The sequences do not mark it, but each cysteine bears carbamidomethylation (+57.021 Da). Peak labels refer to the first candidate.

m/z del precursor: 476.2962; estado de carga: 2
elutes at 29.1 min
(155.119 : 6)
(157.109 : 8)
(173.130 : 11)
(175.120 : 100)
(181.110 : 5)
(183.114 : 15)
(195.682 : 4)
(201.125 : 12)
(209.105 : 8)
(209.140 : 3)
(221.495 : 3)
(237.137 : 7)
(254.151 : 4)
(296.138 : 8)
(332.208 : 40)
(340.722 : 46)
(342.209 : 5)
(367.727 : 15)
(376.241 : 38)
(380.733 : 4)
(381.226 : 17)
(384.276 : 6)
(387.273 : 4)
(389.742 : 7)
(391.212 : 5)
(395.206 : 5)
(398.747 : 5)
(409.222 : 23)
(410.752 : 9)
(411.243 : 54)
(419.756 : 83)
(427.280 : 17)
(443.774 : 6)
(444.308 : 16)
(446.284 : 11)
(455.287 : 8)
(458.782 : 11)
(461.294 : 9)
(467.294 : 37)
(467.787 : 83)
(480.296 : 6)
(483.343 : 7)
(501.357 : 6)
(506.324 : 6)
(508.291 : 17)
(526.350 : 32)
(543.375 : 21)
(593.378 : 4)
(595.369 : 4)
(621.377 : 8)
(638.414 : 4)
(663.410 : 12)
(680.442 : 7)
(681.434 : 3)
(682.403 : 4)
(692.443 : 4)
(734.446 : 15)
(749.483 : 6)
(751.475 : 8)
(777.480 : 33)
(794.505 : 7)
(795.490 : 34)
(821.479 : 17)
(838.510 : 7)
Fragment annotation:
175.12	y1
444.31	y3
543.38	y4
680.44	y5
340.72	y5++
751.48	y6
376.24	y6++
838.51	y7
419.76	y7++
201.13	b2
409.22	b4
508.29	b5
621.38	b6
777.48	b7
157.11	y1-H2O
427.28	y3-NH3
526.35	y4-NH3
663.41	y5-NH3
332.21	y5-NH3++
734.45	y6-NH3
367.73	y6-NH3++
821.48	y7-NH3
410.75	y7-H2O++
411.24	y7-NH3++
183.11	b2-H2O
254.15	b3-H2O
391.21	b4-H2O
380.73	b7-NH3++
173.13	a2
381.23	a4
480.30	a5
593.38	a6
749.48	a7
467.29	precursor-H2O++
467.79	precursor-NH3++
181.11	internal-AH-CO
209.11	internal-AH
209.14	internal-HV-CO
237.14	internal-HV
296.14	internal-SAH
395.21	internal-SAHV
506.32	internal-HVLR
Call: ISAHVLRR
ID confidence: very strong
Elemental formula: C41H74N16O10
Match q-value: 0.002
Precursor neutral mass: 950.578 Da
Peptide ends: one end was not made by the enzyme
Stretches of unproven order: none

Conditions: Enzyme used for proteolysis: trypsin. Precursors were fragmented using HCD; instrument: Orbitrap Exploris 480.